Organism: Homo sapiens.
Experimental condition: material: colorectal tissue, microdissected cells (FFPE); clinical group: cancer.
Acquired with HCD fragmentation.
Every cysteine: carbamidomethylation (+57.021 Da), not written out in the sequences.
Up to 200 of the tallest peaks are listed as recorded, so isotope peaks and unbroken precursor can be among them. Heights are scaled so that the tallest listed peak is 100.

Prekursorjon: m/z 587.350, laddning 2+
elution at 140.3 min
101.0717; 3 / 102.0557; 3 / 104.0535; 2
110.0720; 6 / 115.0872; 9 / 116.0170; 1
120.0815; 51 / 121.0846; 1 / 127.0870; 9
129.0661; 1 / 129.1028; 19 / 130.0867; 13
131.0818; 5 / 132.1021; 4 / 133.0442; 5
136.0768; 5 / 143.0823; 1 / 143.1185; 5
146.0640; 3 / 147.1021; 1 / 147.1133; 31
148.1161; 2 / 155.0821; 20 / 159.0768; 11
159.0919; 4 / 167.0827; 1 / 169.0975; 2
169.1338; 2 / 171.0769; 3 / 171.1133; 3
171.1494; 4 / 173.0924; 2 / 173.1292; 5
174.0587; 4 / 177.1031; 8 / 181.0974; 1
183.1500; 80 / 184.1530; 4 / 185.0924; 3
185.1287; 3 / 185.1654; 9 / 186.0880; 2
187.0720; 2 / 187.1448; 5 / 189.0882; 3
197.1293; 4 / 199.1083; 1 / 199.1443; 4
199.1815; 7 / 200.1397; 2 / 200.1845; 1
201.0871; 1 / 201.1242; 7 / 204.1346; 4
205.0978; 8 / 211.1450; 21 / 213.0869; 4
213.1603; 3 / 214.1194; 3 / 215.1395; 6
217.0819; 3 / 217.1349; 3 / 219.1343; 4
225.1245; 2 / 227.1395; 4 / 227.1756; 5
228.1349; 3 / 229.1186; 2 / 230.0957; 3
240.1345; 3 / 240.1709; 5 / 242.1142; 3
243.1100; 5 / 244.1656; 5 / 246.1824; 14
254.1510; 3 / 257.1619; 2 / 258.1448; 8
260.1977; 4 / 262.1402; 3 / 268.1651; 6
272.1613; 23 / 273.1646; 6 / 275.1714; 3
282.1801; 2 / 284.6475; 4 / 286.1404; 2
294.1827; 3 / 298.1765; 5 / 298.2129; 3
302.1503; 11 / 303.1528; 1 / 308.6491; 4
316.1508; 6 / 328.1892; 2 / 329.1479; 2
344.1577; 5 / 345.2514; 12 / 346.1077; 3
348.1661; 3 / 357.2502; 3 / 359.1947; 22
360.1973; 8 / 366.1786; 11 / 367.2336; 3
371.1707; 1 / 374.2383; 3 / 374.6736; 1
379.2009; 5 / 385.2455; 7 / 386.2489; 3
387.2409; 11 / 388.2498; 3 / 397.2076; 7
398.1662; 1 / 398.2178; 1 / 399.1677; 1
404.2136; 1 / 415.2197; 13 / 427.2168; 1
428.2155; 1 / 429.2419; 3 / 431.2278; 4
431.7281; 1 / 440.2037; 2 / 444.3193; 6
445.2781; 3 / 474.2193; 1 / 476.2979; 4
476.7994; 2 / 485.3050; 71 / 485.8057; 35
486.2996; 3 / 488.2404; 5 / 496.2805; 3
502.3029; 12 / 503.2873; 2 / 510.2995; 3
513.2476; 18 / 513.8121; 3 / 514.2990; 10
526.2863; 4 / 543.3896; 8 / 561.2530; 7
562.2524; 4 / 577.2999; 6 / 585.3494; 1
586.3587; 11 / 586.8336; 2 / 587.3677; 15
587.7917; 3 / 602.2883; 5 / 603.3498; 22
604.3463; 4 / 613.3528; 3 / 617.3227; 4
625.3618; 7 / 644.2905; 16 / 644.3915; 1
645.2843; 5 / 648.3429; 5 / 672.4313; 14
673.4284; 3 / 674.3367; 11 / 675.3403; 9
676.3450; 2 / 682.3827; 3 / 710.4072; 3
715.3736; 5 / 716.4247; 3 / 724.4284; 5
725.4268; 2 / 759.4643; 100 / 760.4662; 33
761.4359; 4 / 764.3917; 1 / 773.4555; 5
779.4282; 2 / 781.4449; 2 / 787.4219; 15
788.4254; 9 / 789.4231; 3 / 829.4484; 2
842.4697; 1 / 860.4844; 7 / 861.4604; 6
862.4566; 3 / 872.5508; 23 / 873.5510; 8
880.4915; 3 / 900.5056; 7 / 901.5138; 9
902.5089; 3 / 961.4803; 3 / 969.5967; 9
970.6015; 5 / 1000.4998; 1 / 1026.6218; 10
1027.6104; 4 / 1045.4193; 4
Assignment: FGPISEVVVVK (99%)
PTMs: none
Formula: C56H92N12O15
Explained intensity: 40%
Cleavages seen: 10 of 10
From protein: RNA-binding protein 3 (RBM3, P98179)
Protein positions: 29-39
Protein's organism: Homo sapiens
Neutral mass: 1172.685 Da
Order not fixed by the main ion series: none
Explained peaks: immonium E at 102.0557, immonium F at 120.0815, immonium F isotope at 121.0846, y1-H2O at 129.1028, y1-NH3 at 130.0867, y1 at 147.1133, y1 isotope at 148.1161, a2 at 177.1031, b2 at 205.0978, y2 at 246.1824, internal GPI at 268.1651, internal PIS at 298.1765, internal VVV at 298.2129, b3 at 302.1503, b3 isotope at 303.1528, internal SEV at 316.1508, internal EVV at 328.1892, y3 at 345.2514, internal SEVV at 415.2197, internal PISE at 427.2168, y4 at 444.3193, y9-H2O 2+ at 476.2979, y9-H2O 2+ isotope at 476.7994, y9 2+ at 485.3050, y9 2+ isotope at 485.8057, y10 2+ at 513.8121, internal PISEV at 526.2863, y5 at 543.3896, internal PISEVV at 625.3618, y6 at 672.4313, y6 isotope at 673.4284, y7 at 759.4643, y7 isotope at 760.4662, b8 at 829.4484, y8 at 872.5508, y8 isotope at 873.5510, y9 at 969.5967, y9 isotope at 970.6015, y10 at 1026.6218